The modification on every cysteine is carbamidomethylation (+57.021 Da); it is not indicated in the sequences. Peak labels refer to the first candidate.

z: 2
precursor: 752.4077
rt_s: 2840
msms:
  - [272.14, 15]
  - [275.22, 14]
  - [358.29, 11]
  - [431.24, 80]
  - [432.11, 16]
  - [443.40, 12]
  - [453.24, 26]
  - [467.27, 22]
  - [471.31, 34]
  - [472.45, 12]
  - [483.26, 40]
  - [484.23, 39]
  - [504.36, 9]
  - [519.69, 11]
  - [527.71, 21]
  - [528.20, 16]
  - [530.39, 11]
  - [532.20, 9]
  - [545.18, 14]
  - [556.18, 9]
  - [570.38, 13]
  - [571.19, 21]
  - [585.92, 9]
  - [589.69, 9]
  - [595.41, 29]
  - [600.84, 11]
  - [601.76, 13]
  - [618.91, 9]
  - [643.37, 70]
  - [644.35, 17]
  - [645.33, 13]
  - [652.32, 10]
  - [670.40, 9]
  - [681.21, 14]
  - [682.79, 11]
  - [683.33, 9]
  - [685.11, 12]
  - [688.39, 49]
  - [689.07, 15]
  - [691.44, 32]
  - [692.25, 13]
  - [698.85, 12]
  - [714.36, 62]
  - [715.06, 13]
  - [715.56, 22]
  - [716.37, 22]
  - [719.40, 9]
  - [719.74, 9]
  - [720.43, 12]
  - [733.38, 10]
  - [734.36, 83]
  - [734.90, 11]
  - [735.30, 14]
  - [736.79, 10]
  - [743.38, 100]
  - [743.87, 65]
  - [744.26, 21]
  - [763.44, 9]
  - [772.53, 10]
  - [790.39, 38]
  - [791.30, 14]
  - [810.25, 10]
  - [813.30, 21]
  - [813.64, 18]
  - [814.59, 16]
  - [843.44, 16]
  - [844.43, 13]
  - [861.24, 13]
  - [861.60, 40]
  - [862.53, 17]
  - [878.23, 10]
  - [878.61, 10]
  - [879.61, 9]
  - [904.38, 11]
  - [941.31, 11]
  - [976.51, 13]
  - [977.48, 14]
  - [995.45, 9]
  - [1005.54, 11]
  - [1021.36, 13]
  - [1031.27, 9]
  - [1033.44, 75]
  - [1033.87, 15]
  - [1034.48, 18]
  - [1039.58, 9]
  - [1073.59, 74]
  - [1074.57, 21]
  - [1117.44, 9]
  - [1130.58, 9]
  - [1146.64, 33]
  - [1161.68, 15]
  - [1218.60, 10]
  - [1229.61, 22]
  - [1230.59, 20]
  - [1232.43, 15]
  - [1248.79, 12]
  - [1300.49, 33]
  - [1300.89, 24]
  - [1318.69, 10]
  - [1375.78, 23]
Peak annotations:
- 275.22: y3 +AGK
- 431.24: y5 +GV
- 643.37: y7 +PD
- 714.36: y8 +A
- 976.51: y10 +YV
- 1033.44: y11 +G
- 1146.64: y12 +I
- 1318.69: y14 +AT
- 1375.78: y15 +G
- 688.39: y15^2+
- 358.29: b4
- 471.31: b5 +I
- 691.44: b7 +GY
- 790.39: b8 +V
- 861.60: b9 +A
- 1073.59: b11 +PD
- 1130.58: b12 +G
- 1229.61: b13 +V
- 453.24: b5-18
- 772.53: b8-18
- 443.40: a5
- 743.38: precursor-18^2+
- 432.11: y5 13C
- 472.45: b5 13C
- 644.35: y7 13C
- 692.25: b7 13C
- 791.30: b8 13C
- 862.53: b9 13C
- 1074.57: b11 13C
- 1230.59: b13 13C
Top candidate: KGATIGYVAPDGVAGK
Posterior probability: 99%
Modified residues: none | Calculated monoisotopic mass: 1502.8093 Da | Explained intensity: 46% | Backbone bonds with an ion: 11 of 15 | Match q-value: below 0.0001 | From protein: Calmodulin (AB1Y20_001329, A0AB34KD48) | Position in protein: 954-969 | Organism: Prymnesium parvum | Order not fixed by the main ion series: A3-T4, P10-D11, A14-K16

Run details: organism=Prymnesium parvum. Digestion was done with trypsin. Acquisition details: instrument Orbitrap Fusion, fragmentation CID. Low-resolution MS/MS; allow 0.5 m/z on fragment masses.